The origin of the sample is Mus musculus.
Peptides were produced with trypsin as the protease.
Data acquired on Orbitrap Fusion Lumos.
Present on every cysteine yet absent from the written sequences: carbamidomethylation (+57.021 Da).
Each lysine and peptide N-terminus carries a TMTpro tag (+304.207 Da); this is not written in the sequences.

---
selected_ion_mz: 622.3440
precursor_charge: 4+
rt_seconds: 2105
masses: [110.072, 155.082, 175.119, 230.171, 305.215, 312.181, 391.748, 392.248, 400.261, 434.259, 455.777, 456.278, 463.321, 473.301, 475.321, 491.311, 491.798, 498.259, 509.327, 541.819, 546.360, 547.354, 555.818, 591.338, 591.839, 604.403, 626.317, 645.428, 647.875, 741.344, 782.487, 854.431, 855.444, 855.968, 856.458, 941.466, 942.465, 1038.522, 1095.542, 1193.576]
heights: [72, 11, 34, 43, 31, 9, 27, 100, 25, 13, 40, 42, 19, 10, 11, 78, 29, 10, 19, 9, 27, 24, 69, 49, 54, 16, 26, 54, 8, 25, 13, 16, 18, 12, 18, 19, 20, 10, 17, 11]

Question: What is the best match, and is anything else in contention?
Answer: AVAVHQAEALPGPSLDQWHR - 0.90

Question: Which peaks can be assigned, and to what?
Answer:
y(1)	175.119
y(2)	312.181
y(3)	498.259
y(4)	626.317
y(5)	741.344
y(6)	854.431
y(7)	941.466
y(8)	1038.522
y(9)	1095.542
b(2)	475.321
b(3)	546.360
b(4)	645.428
b(5)	782.487
b(5)++	391.748
b(6)++	455.777
b(8)++	555.818
b(9)++	591.338
b(10)++	647.875
internal PG	155.082
imm. H	110.072
whole tag	305.215
b(6)++ iso1	456.278
b(9)++ iso1	591.839
y(7) iso1	942.465

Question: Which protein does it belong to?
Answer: ADP-ribosylation factor-like protein 6-interacting protein 4 (Arl6ip4, Q9JM93), residues 120 to 139.

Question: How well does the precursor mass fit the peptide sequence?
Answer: That is an error of +12.8 ppm, since the calculated m/z is 622.3360.